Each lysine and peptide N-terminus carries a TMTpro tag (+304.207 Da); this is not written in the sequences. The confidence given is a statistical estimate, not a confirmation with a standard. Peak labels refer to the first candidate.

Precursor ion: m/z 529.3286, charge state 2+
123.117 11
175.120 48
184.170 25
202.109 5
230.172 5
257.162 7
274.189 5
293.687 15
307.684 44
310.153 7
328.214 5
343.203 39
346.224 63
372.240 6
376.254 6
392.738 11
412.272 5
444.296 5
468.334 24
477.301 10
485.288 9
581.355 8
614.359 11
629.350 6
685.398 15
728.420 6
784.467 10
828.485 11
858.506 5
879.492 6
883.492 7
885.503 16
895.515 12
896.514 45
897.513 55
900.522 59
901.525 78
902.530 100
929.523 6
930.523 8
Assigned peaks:
* 175.120 = y1 +R
* 274.189 = y2 +V
* 444.296 = y4 +AV
* 581.355 = y5 +H
* 376.254 = b1 +A
* 477.301 = b2 +T
* 614.359 = b3 +H
* 685.398 = b4 +A
* 343.203 = b4^2
* 784.467 = b5 +V
* 392.738 = b5^2
* 257.162 = y2-NH3
* 310.153 = internal THA
Candidate: ATHAVVR
Confidence: firm, 99%
Also possible: -
Elemental formula: C40[13C]7H81N13[15N]2O12; Calculated monoisotopic mass: 1056.6365 Da; Source protein: N(G),N(G)-dimethylarginine dimethylaminohydrolase 1 (Ddah1, Q9CWS0); Residues: 13-19; Order not shown by the fragments: none

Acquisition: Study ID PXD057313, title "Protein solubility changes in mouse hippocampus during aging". In terms of species, the sample is from Mus musculus. Sample details: run type: fraction series; material: hippocampus; fraction: 34. Digested with trypsin. Instrument = Orbitrap Exploris 480; fragmentation = HCD.